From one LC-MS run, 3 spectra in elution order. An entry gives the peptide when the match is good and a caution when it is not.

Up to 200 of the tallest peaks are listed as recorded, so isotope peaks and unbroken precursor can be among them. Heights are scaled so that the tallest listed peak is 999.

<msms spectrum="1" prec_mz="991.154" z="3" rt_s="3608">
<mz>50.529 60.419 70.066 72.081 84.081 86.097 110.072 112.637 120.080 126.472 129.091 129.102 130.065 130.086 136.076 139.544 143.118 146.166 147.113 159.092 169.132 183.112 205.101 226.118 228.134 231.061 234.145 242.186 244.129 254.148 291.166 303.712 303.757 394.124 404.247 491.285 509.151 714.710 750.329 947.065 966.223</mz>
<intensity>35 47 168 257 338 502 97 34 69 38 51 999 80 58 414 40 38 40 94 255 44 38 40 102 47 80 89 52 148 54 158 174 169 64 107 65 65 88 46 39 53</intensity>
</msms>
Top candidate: DDYDKLTMEVWTNGSIKPSDALSLGSK via the M+1 peak
Chance of being right: 0.85
Intensity explained: 74%
Species: Fructobacillus tropaeoli
Neutral mass: 2970.440 Da (M+1 peak)
Residues whose order the peaks leave open: K5-L6, T7-L22
Peak labels: y1 at 147.113 | y2 at 234.145 | y3 at 291.166 | y4 at 404.247 | y5 at 491.285 | b2 at 231.061 | b3 at 394.124 | b4 at 509.151 | b6 at 750.329 | y1-18 at 129.102 | y1-17 at 130.086 | KL internal at 242.186 | DK internal at 244.129 | P immonium at 70.066 | V immonium at 72.081 | K-17 immonium at 84.081 | L/I immonium at 86.097 | Y immonium at 136.076 | W immonium at 159.092

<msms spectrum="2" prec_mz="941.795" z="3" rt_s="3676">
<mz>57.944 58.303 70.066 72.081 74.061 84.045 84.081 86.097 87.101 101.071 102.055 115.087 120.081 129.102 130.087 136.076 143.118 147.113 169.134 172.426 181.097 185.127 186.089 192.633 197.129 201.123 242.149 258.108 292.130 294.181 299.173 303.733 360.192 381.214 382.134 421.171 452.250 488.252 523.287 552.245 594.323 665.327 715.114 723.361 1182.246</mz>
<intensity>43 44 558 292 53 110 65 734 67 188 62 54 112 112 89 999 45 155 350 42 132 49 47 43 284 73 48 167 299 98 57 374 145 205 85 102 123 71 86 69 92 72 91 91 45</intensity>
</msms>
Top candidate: DEHLGIQAYPVYQESLANAEAAASFK via the M+1 peak
Chance of being right: 0.90
Intensity explained: 87%
Species: Fructobacillus tropaeoli
Neutral mass: 2822.363 Da (M+1 peak)
Residues whose order the peaks leave open: D1-H3, L4-G5, Q7-A19
Peak labels: y1 at 147.113 | y1^2+ at 74.061 | y2 at 294.181 | y3 at 381.214 | y4 at 452.250 | y5 at 523.287 | y6 at 594.323 | y7 at 723.361 | b3 at 382.134 | b5 at 552.245 | b6 at 665.327 | y1-18 at 129.102 | y1-17 at 130.087 | PV-28 internal at 169.134 | LA internal at 185.127 | AN internal at 186.089 | PV internal at 197.129 | SL internal at 201.123 | IQ internal at 242.149 | QE internal at 258.108 | YQ internal at 292.130 | GIQ internal at 299.173 | YPV internal at 360.192 | YQE internal at 421.171 | PVYQ internal at 488.252 | P immonium at 70.066 | V immonium at 72.081 | E-18 immonium at 84.045 | K-17 immonium at 84.081 | L/I immonium at 86.097 | Q immonium at 101.071 | E immonium at 102.055 | F immonium at 120.081 | Y immonium at 136.076 | L/I immonium M+1 at 87.101

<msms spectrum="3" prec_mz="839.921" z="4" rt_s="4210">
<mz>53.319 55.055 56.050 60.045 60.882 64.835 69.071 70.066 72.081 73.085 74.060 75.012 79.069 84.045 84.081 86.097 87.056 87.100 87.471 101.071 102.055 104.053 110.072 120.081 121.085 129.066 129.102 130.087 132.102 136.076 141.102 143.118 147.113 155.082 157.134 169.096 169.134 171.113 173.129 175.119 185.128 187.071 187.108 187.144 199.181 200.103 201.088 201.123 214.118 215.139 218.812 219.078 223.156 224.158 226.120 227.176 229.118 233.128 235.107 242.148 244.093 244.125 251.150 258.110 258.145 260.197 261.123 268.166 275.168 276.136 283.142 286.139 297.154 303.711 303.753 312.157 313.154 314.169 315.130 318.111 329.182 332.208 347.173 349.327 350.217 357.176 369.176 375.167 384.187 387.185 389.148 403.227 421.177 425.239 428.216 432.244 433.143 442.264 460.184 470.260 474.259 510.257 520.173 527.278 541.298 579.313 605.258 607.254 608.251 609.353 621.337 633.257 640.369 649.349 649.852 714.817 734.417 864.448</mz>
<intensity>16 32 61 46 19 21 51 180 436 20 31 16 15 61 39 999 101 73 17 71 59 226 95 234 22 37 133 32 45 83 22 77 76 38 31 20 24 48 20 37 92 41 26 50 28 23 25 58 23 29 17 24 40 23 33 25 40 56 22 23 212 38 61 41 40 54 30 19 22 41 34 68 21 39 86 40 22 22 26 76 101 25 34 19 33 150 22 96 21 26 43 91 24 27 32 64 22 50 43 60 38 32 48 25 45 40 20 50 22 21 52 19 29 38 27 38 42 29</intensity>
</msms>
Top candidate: TTGHLVADMSSNILAEPYNVSDFSAIFAGAQK via the M+2 peak
Chance of being right: 0.25
Neutral mass: 3355.655 Da (M+2 peak)
Peak labels: y1 at 147.113 | y1^2+ at 74.060 | y2 at 275.168 | y4 at 403.227 | y5 at 474.259 | y6 at 621.337 | y7 at 734.417 | b5 at 510.257 | y1-18 at 129.102 | y1-17 at 130.087 | y2-17 at 258.145 | y3-17 at 329.182 | AG internal at 129.066 | VA-28 internal at 143.118 | LA-28 internal at 157.134 | VS-18 internal at 169.096 | VA internal at 171.113 | LA internal at 185.128 | AD internal at 187.071 | VS internal at 187.108 | IL-28 internal at 199.181 | AQ internal at 200.103 | AE internal at 201.088 | NV internal at 214.118 | MS internal at 219.078 | HL-28 internal at 223.156 | IL internal at 227.176 | PY-28 internal at 233.128 | FS internal at 235.107 | HL internal at 251.150 | PY internal at 261.123 | VAD internal at 286.139 | LAE internal at 314.169 | ADM internal at 318.111 | FAGA internal at 347.173 | HLV internal at 350.217 | PYN internal at 375.167 | S immonium at 60.045 | P immonium at 70.066 | V immonium at 72.081 | E-18 immonium at 84.045 | K-17 immonium at 84.081 | L/I immonium at 86.097 | N immonium at 87.056 | Q immonium at 101.071 | E immonium at 102.055 | M immonium at 104.053 | H immonium at 110.072 | F immonium at 120.081 | Y immonium at 136.076 | V immonium M+1 at 73.085 | L/I immonium M+1 at 87.100 | F immonium M+1 at 121.085

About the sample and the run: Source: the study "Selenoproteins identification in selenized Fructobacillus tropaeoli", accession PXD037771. Species: Fructobacillus tropaeoli. Sample conditions: strain: CRL 2034; material: cell-free extract; medium: MRSf; time: 24 h growth; extract: size-exclusion chromatography selenium peak fraction, trypsin digest. The enzyme used for digestion was trypsin. Precursors were fragmented using HCD; instrument: Q Exactive HF.